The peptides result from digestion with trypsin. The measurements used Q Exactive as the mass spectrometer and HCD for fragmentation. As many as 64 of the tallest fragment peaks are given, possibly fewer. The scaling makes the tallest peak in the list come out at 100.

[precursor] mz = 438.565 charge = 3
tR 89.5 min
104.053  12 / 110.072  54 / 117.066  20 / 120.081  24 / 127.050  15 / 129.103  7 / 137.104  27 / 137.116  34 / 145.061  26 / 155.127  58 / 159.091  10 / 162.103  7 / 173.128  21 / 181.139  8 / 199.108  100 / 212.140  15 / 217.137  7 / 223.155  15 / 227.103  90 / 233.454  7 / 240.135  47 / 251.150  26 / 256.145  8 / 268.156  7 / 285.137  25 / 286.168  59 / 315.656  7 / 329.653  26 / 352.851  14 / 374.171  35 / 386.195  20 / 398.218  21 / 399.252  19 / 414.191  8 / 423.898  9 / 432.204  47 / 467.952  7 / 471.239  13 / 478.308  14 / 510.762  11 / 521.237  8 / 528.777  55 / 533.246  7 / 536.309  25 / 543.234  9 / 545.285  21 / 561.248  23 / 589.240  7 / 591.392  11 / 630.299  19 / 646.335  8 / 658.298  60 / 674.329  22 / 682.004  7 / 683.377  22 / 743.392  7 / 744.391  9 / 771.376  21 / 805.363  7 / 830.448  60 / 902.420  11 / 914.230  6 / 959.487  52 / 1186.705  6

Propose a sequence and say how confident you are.
1. GSIPEFFHIMK(+8.01) 99%

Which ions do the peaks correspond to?
830.45 is y6+ | 658.30 is int(PEFFH) | 286.17 is y2+ | 155.13 is y1+ | 528.78 is y8++ | 110.07 is immonium H | 959.49 is y7+ | 240.14 is b3-H2O+ | 432.20 is int(FFH) | 374.17 is int(PEF) | 137.12 is y1-H2O+ | 145.06 is b2+ | 536.31 is y4+ | 120.08 is immonium F | 561.25 is int(EFFH) | 683.38 is y5+ | 398.22 is int(FHI) | 545.29 is int(FFHI) | 117.07 is a2+ | 399.25 is y3+ | 127.05 is b2-H2O+ | 352.85 is y8+++ | 471.24 is y7-H2O++ | 104.05 is immonium M | 521.24 is int(PEFF) | 268.16 is y2-H2O+